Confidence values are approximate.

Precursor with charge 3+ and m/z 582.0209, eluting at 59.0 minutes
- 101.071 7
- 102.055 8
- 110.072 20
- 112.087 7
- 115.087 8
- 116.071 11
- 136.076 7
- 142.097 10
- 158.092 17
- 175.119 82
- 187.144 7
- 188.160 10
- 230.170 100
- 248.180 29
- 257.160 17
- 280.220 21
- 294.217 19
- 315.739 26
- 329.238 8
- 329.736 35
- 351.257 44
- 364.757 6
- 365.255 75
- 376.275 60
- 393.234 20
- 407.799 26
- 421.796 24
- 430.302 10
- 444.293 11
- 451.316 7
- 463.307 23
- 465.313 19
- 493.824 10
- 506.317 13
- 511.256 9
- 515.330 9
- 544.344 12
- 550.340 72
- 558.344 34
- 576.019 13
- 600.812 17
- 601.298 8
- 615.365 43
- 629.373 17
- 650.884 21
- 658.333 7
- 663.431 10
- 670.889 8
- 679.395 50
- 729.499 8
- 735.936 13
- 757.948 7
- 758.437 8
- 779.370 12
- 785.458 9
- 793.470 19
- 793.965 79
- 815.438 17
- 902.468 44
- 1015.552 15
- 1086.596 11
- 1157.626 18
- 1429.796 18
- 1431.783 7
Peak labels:
y1 +R	175.119
y4 +GLV	444.293
y5 +A	515.330
y6 +N	629.373
y8 +GE	815.438
y9 +S	902.468
y10 +I	1015.552
y11 +A	1086.596
y12 +A	1157.626
b1^2 +(+229.16)-K(+229.16)	294.217
b2^2 +A	329.736
b3 +A	729.499
b3^2	365.255
b4^2 +I	421.796
b5^2 +S	465.313
b6^2 +G	493.824
b7^2 +E	558.344
b8^2 +N	615.365
b9^2 +A	650.884
b10^2 +G	679.395
b11^2 +L	735.936
y1-NH3	158.092
y2-NH3	257.160
precursor-H2O^3	576.019
imm(E)	102.055
imm(R-NH3)	112.087
tag ion	230.170
Interpretation: (+229.16)-K(+229.16)AAISGENAGLVR
How sure: firm
Alternative assignments: nothing close
Chemical formula: C70[13C]8H136N20[15N]2O22
Mass error: +0.0 ppm
Share of listed intensity explained: 52%
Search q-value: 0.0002

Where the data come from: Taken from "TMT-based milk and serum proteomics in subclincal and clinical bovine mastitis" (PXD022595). The origin of the sample is Bos taurus. Sample conditions: material: serum. Proteolysis was carried out with trypsin. Which instrument? Q Exactive.